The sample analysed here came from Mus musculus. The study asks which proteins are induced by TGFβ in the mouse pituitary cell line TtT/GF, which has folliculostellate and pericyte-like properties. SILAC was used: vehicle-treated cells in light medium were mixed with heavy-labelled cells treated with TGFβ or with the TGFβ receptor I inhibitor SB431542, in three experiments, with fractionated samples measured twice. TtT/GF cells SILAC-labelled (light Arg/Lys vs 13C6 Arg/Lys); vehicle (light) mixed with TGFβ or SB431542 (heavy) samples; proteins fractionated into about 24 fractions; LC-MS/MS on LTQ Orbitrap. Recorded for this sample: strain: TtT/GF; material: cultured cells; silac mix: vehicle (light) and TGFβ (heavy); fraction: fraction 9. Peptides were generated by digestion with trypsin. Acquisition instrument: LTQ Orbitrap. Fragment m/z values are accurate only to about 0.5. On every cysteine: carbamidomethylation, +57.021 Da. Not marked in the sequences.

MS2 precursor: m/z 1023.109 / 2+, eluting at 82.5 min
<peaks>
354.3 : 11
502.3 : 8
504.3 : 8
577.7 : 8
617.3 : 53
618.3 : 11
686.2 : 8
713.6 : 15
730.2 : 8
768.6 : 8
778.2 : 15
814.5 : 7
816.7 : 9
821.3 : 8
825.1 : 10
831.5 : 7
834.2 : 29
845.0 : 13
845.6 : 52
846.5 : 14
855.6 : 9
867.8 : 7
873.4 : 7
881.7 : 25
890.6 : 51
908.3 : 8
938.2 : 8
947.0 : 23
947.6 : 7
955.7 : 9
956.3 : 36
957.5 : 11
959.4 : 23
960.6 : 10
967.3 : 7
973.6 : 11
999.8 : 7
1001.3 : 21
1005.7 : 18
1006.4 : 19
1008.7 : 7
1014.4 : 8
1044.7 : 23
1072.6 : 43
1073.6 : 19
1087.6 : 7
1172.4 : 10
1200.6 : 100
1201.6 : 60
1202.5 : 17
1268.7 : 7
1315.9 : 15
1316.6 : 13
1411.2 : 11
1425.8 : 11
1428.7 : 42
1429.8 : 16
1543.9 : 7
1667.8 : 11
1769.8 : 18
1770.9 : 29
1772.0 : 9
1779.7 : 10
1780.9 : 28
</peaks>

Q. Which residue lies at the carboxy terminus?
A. Lysine (K).

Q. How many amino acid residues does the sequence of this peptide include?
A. Number of residues: 17.

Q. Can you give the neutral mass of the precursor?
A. Neutral mass = 2 × (m/z − 1.00728) = 2044.203 Da.

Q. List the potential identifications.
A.
1) LR[+6.0201]PEDITQIQPQQLLLK[+6.0201] | almost certain, 99%

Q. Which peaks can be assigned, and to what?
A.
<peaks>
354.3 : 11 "?"
502.3 : 8 "b(4)"
504.3 : 8 "?"
577.7 : 8 "?"
617.3 : 53 "b(5)"
618.3 : 11 "b(5) M+1"
686.2 : 8 "?"
713.6 : 15 "?"
730.2 : 8 "b(6)"
768.6 : 8 "?"
778.2 : 15 "?"
814.5 : 7 "b(7)-NH3"
816.7 : 9 "?"
821.3 : 8 "?"
825.1 : 10 "?"
831.5 : 7 "b(7)"
834.2 : 29 "?"
845.0 : 13 "?"
845.6 : 52 "y(7)"
846.5 : 14 "y(7) M+1"
855.6 : 9 "?"
867.8 : 7 "?"
873.4 : 7 "?"
881.7 : 25 "?"
890.6 : 51 "b(15)^2"
908.3 : 8 "?"
938.2 : 8 "?"
947.0 : 23 "b(16)^2"
947.6 : 7 "?"
955.7 : 9 "?"
956.3 : 36 "?"
957.5 : 11 "?"
959.4 : 23 "b(8)"
960.6 : 10 "?"
967.3 : 7 "?"
973.6 : 11 "y(8)"
999.8 : 7 "?"
1001.3 : 21 "?"
1005.7 : 18 "?"
1006.4 : 19 "?"
1008.7 : 7 "?"
1014.4 : 8 "?"
1044.7 : 23 "?"
1072.6 : 43 "b(9)"
1073.6 : 19 "b(9) M+1"
1087.6 : 7 "?"
1172.4 : 10 "?"
1200.6 : 100 "b(10)"
1201.6 : 60 "b(10) M+1"
1202.5 : 17 "?"
1268.7 : 7 "?"
1315.9 : 15 "y(11)"
1316.6 : 13 "?"
1411.2 : 11 "?"
1425.8 : 11 "b(12)"
1428.7 : 42 "y(12)"
1429.8 : 16 "y(12) M+1"
1543.9 : 7 "y(13)"
1667.8 : 11 "?"
1769.8 : 18 "y(15)"
1770.9 : 29 "?"
1772.0 : 9 "?"
1779.7 : 10 "b(15)"
1780.9 : 28 "?"
</peaks>

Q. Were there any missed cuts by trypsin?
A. Zero missed sites.

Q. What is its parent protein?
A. Integrin beta-1 (Itgb1, P09055), residues 106 to 122.

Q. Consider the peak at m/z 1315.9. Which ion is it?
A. m/z 1315.9 represents y(11), namely the last 11 residues (TQIQPQQLLLK), charge 1+.